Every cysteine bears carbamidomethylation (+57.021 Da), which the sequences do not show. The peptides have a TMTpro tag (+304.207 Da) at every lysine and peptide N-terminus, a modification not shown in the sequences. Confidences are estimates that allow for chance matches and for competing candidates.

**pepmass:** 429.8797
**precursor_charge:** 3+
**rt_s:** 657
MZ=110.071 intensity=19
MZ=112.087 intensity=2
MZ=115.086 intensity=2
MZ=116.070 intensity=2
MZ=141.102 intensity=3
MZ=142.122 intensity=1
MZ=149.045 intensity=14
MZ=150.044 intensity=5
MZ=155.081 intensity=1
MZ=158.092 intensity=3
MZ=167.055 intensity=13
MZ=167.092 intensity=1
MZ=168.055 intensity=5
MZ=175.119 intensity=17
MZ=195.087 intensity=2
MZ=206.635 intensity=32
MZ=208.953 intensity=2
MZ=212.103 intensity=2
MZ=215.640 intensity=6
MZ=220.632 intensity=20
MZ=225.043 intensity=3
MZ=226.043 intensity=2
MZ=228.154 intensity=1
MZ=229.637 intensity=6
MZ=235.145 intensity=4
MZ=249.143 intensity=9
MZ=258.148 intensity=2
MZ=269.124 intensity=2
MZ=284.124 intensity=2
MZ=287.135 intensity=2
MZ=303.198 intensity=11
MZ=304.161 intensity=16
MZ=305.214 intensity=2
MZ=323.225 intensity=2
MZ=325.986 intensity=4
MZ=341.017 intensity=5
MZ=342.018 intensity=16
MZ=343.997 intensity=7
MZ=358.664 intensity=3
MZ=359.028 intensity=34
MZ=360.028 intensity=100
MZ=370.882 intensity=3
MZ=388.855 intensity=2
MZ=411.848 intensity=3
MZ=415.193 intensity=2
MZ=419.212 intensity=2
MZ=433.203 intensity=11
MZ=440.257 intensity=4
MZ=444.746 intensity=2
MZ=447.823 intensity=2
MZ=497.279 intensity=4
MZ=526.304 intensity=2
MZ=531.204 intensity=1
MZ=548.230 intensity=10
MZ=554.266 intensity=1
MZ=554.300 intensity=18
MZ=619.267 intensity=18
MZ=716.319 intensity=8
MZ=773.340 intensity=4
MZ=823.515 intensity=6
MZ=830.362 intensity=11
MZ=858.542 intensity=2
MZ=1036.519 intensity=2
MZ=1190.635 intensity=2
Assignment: H[+15.9949]GGPADEER (prob. 90%)
Calculated mass: 1286.6176 Da; Mass error: -0.2 ppm; Share of listed intensity explained: 35%; Cleavages seen: 8 of 8; Protein match: Superoxide dismutase [Cu-Zn] (Sod1, P08228); Location: 72-80; Precursor neutral mass: 1286.617 Da; Residues the ladder does not order: none
Fragment assignments:
mz,ion
110.071,H immonium
112.087,R-NH3 immonium
158.092,y1-NH3
175.119,y1
212.103,int(GGP)
229.637,b1^2+
249.143,b2-H2O^2+
258.148,b2^2+
284.124,int(PAD)
287.135,y2-NH3
304.161,y2
305.214,tag ion
358.664,y6^2+
415.193,y3-H2O
419.212,b6-H2O^2+
433.203,y3
497.279,b2-H2O
531.204,y4-NH3
548.230,y4
554.300,b3-H2O
619.267,y5
716.319,y6
773.340,y7
830.362,y8

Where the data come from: Biological source: Mus musculus. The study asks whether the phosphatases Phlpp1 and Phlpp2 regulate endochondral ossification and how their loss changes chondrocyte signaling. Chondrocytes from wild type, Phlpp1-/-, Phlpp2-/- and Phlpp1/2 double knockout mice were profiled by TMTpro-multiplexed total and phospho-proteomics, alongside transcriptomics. Sample details: material: chondrocytes; extract: total protein (unenriched); fraction: 09. Protease used: trypsin. Spectrometer: Orbitrap Fusion Lumos.